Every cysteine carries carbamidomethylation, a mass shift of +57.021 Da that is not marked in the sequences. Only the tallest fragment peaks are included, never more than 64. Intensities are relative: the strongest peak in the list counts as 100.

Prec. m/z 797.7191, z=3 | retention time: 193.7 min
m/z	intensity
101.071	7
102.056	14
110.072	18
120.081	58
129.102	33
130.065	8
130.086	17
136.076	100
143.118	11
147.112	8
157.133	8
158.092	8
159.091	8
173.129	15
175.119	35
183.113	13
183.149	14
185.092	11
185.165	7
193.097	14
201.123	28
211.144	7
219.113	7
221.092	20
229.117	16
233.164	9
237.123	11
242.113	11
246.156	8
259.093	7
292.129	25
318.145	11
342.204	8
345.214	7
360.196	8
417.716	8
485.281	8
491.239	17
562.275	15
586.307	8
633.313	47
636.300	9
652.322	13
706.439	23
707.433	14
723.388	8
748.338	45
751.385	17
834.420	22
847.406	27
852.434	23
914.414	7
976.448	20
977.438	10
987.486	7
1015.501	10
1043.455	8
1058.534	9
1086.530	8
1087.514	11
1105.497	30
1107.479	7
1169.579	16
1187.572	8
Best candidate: SRGFGFVTYATVEEVDAAMNAR
Reliability: firm
Modified residues: none; Calculated mass: 2390.1325 Da; Cleavages seen: 16 of 21
Peak identities: [(102.056, "immonium E"), (120.081, "immonium F"), (136.076, "immonium Y"), (158.092, "y1-NH3"), (173.129, "internal-VT-CO"), (175.119, "y1"), (183.113, "internal-VT-H2O"), (201.123, "internal-VT"), (229.117, "internal-VE"), (246.156, "y2"), (259.093, "internal-EE"), (318.145, "b6-NH3^2+"), (360.196, "y3"), (417.716, "b8-H2O^2+"), (491.239, "y4"), (562.275, "y5"), (633.313, "y6"), (652.322, "b6"), (723.388, "a7"), (748.338, "y7"), (751.385, "b7"), (834.420, "b8-H2O"), (847.406, "y8"), (852.434, "b8"), (976.448, "y9"), (1015.501, "b9"), (1058.534, "a10"), (1086.530, "b10"), (1105.497, "y10"), (1169.579, "b11-H2O"), (1187.572, "b11")]

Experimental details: The origin of the sample is Homo sapiens. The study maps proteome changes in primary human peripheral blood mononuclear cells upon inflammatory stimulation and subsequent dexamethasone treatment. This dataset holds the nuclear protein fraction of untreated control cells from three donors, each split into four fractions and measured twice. The sample: material: peripheral blood mononuclear cells; treatment: untreated control; extract: nuclear proteins; method: Q Exactive LC-MS/MS. The proteins underwent trypsin digestion. Fragmentation method: HCD.